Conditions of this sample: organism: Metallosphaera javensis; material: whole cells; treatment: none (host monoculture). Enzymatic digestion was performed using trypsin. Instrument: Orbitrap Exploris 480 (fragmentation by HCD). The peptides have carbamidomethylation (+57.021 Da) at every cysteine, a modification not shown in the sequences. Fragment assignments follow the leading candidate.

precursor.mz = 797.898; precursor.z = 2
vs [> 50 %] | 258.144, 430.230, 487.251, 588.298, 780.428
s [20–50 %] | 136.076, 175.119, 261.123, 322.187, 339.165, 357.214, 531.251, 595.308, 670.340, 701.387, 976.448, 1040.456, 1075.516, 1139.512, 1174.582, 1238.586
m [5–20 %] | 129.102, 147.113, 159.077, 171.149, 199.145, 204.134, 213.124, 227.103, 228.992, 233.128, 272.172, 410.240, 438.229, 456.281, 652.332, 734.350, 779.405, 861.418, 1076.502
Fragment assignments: {"175.119": "y1 +R", "1040.456": "y8", "1139.512": "y9 +V", "1238.586": "y10 +V", "159.077": "b2 +SA", "258.144": "b3 +V", "357.214": "b4 +V", "456.281": "b5 +V", "861.418": "y7-CH4SO", "976.448": "y8-CH4SO", "1075.516": "y9-CH4SO", "1174.582": "y10-CH4SO"}
ID: SAVVVVDM[Oxidation]QNDFVR (confidence 0.90)
Modifications: oxidation on M8; Formula: C68H111N19O23S; Calculated monoisotopic mass: 1593.7821 Da; Intensity explained: 35%; Observed mass: 1593.781 Da; Order not fixed by the main ion series: S1-A2, D7-V13